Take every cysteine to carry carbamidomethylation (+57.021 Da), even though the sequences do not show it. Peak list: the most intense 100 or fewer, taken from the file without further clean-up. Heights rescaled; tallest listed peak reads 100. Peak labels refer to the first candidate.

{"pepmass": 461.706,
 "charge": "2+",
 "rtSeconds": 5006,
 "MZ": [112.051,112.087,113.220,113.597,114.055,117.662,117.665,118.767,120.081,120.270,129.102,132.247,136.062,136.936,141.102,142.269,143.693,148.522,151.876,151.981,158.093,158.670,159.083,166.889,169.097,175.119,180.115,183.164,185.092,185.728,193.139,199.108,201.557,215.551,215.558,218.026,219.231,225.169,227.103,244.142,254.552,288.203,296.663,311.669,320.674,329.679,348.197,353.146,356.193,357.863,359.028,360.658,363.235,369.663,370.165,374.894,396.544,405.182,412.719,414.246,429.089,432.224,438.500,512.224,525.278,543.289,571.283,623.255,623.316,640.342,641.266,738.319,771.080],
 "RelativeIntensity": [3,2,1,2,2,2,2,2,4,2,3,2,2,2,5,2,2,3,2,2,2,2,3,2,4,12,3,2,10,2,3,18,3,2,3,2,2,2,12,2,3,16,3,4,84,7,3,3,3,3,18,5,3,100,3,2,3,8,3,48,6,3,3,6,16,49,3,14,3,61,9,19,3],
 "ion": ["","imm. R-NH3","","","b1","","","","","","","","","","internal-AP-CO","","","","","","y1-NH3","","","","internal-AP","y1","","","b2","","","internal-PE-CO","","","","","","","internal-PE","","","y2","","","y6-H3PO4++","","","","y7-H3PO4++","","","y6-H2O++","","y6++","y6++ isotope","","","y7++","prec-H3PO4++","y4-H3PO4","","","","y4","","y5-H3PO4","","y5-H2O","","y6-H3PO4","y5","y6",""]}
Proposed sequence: [+42.0106]-AAPEGS[+79.9663]LR (99%)
Formula: C35H60N11O16P
Share of listed intensity explained: 76%
Species: Mus musculus
Observed mass: 921.397 Da
Residues the ladder does not order: G5-S6

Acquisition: The sample originates from Mus musculus. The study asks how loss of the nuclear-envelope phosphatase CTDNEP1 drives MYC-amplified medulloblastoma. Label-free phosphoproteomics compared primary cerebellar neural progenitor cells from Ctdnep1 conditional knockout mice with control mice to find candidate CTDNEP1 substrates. Sample details: material: cerebellar neural progenitor cells (primary culture); extract: phosphopeptides. Proteolysis was carried out with trypsin. Instrument of acquisition: LTQ Orbitrap Elite.